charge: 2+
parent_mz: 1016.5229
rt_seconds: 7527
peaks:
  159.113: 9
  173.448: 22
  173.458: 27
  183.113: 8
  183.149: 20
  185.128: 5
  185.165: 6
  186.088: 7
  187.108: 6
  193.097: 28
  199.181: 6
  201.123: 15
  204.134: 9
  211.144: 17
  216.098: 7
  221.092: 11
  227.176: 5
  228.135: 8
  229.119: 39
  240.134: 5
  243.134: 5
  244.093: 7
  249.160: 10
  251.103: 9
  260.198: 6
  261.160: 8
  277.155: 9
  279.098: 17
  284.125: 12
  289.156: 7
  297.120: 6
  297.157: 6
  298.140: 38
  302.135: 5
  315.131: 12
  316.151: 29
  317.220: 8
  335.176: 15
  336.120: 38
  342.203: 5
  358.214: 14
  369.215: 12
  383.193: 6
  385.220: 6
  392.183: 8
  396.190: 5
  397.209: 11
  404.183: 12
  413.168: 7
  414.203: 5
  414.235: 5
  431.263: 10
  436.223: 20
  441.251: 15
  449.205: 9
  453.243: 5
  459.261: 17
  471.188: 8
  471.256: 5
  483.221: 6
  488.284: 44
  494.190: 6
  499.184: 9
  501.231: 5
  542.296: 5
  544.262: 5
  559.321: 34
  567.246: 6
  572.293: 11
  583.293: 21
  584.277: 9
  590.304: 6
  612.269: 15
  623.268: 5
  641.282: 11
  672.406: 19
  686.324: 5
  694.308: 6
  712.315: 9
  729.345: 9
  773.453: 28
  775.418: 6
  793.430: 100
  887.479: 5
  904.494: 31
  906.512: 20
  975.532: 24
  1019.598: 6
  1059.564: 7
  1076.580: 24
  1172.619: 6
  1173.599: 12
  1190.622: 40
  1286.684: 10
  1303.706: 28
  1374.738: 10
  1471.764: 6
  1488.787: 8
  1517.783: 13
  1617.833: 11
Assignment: LDSVENALNTAMTLAGNGIK
Estimated probability: 0.50
Not ruled out: LDSVENAINTAMTLAGNGIK, 0.50
These differ only by I and L, which have the same mass.
Fragment ions (first sequence): 159.113 = internal SV-CO | 185.128 = internal AL | 186.088 = internal NA | 187.108 = internal SV | 201.123 = a2 | 216.098 = internal NT | 228.135 = internal LN | 229.119 = b2 | 244.093 = internal EN | 260.198 = y2 | 284.125 = internal DSV-H2O | 297.120 = internal ENA-H2O | 298.140 = b3-H2O | 302.135 = internal DSV | 315.131 = internal ENA | 316.151 = b3 | 317.220 = y3 | 397.209 = b4-H2O | 414.203 = internal VENA | 414.235 = y4-NH3 | 431.263 = y4 | 471.256 = y5-NH3 | 488.284 = y5 | 542.296 = y6-NH3 | 544.262 = b5 | 559.321 = y6 | 641.282 = b6-NH3 | 672.406 = y7 | 712.315 = b7-NH3 | 729.345 = b7 | 773.453 = y8 | 904.494 = y9 | 975.532 = y10 | 1076.580 = y11 | 1172.619 = y12-H2O | 1173.599 = y12-NH3 | 1190.622 = y12 | 1286.684 = y13-NH3 | 1303.706 = y13 | 1374.738 = y14 | 1471.764 = y15-NH3 | 1488.787 = y15 | 1617.833 = y16

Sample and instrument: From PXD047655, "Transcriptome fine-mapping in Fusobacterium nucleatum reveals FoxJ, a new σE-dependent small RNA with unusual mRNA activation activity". The sample analysed here came from Fusobacterium nucleatum subsp. nucleatum ATCC 23726. The protein sample was treated with trypsin for digestion. Spectra were acquired by HCD fragmentation; the instrument was Orbitrap Fusion.